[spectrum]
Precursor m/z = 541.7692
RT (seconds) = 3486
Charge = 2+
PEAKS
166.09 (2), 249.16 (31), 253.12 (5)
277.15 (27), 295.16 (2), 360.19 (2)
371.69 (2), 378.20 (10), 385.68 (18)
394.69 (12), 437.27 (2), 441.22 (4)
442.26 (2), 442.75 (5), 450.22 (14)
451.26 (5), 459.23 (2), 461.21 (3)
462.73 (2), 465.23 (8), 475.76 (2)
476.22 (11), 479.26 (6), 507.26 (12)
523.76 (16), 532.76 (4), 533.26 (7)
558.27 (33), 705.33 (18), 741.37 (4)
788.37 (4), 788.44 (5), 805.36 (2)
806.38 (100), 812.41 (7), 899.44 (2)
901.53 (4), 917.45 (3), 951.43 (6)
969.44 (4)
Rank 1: IYTFPHASF (probable)
PTMs: none | Elemental formula: C54H71N11O13 | Explained intensity: 77% | Bonds covered: 7 of 8 | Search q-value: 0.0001 | Protein: Butyrophilin subfamily 3 member A3 (BTN3A3, O00478) | Residues: 483-491 | Neutral mass: 1081.524 Da
Peak labels: 166.09 (y(1)+), 249.16 (a(2)+), 253.12 (y(2)+), 277.15 (b(2)+), 360.19 (b(3)-H2O+), 378.20 (b(3)+), 394.69 (y(7)-H2O++), 450.22 (b(8)-H2O++), 459.23 (b(8)++), 461.21 (y(4)+), 476.22 (y(8)-H2O++), 507.26 (b(4)-H2O+), 532.76 (parent-H2O++), 558.27 (y(5)+), 705.33 (y(6)+), 741.37 (b(6)-H2O+), 788.37 (y(7)-H2O+), 806.38 (y(7)+), 812.41 (b(7)-H2O+), 899.44 (b(8)-H2O+), 917.45 (b(8)+), 951.43 (y(8)-H2O+), 969.44 (y(8)+)

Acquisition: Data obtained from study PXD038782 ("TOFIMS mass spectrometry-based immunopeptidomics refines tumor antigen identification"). Sample organism: Homo sapiens. The study implements ion mobility timsTOF mass spectrometry for immunopeptidomics of HLA-presented peptides and compares it with orbitrap-based immunopeptidomics on benign and malignant primary samples of solid tissue and hematological origin. Benign tissue immunopeptidomes were used to build reference databases and to identify tumor antigens. Sample conditions: extract: HLA ligand immunoaffinity purification; method: Orbitrap Fusion Lumos DDA. Digestion enzyme: none used. Fragmentation technique: CID.